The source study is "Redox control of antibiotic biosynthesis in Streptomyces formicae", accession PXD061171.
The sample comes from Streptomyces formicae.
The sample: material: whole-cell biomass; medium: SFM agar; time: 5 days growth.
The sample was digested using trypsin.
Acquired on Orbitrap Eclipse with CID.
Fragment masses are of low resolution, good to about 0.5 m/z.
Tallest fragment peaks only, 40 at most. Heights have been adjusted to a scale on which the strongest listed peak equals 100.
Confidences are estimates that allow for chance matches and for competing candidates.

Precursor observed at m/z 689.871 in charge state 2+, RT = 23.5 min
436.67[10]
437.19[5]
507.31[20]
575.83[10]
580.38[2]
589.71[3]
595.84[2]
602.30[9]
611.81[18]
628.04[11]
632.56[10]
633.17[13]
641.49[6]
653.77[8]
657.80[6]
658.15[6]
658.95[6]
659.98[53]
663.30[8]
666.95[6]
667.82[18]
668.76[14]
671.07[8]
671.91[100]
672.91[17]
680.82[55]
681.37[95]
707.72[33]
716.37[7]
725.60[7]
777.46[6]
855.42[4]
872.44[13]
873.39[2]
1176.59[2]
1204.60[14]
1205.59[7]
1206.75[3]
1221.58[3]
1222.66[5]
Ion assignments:
| m/z | ion |
|---|---|
| 436.67 | y8++ |
| 507.31 | b2 |
| 602.30 | y6 |
| 663.30 | b3 |
| 680.82 | precursor-H2O++ |
| 716.37 | y7 |
| 777.46 | b4 |
| 855.42 | y8-NH3 |
| 872.44 | y8 |
| 873.39 | y8 M+1 |
| 1176.59 | a9 |
| 1204.60 | b9 |
| 1205.59 | b9 M+1 |
Best match: [TMTpro]-SDRNPSTAAR
Assignment confidence: good
PTMs: a TMTpro tag on the N-terminus | Calculated monoisotopic mass: 1377.7285 Da | Intensity explained: 25% | Protein match: Beta-galactosidase (KY5_7374, A0A291QLF4) | Neutral mass: 1377.727 Da